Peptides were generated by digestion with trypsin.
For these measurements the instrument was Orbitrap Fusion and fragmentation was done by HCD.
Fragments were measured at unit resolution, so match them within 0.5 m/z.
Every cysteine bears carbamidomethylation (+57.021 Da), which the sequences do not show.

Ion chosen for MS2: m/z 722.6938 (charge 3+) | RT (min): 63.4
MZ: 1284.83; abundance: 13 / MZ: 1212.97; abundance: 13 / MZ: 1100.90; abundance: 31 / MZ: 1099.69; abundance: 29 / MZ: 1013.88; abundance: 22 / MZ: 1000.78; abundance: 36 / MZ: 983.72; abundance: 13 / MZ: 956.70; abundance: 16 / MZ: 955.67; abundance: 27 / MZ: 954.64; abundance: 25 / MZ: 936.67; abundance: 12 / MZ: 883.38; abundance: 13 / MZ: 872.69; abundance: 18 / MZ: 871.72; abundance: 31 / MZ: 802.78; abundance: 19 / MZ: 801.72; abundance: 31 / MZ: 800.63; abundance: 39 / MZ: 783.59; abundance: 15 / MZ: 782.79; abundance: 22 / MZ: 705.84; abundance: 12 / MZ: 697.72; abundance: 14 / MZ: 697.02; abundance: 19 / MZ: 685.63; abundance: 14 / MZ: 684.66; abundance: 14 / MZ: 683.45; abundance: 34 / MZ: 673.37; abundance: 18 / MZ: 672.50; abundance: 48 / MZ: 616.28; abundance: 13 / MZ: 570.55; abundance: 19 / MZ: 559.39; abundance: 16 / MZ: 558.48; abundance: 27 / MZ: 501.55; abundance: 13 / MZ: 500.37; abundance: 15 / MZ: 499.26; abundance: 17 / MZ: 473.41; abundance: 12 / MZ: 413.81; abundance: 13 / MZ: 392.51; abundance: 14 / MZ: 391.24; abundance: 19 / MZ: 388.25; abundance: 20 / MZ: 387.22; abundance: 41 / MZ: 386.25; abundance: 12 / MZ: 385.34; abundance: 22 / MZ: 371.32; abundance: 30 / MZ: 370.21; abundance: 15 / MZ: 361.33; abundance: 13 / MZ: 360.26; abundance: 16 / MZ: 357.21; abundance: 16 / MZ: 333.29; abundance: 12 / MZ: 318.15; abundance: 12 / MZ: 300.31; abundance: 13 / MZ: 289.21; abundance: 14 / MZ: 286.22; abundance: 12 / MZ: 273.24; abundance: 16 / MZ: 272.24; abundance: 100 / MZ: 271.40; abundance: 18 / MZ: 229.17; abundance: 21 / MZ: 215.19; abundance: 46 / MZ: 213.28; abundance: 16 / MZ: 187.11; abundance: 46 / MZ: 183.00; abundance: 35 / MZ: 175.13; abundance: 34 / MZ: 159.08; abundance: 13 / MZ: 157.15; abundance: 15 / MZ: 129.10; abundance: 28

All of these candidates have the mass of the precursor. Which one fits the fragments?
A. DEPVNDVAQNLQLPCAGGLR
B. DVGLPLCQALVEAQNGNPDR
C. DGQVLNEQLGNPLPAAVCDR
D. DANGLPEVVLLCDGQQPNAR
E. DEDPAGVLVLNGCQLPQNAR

Candidate B: DVGLPLCQALVEAQNGNPDR. Per candidate, the matched b and y ions number 2 for A, 16 for B, 3 for C, 8 for D and 5 for E.

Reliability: very strong
What each peak is:
- 175.13: y1
- 187.11: a2
- 215.19: b2
- 272.24: b3
- 385.34: b4
- 387.22: y3
- 558.48: y5
- 672.50: y6
- 673.37: y6 isotope
- 800.63: y7
- 871.72: y8
- 872.69: y8 isotope
- 936.67: b9-H2O
- 954.64: b9
- 1000.78: y9
- 1099.69: y10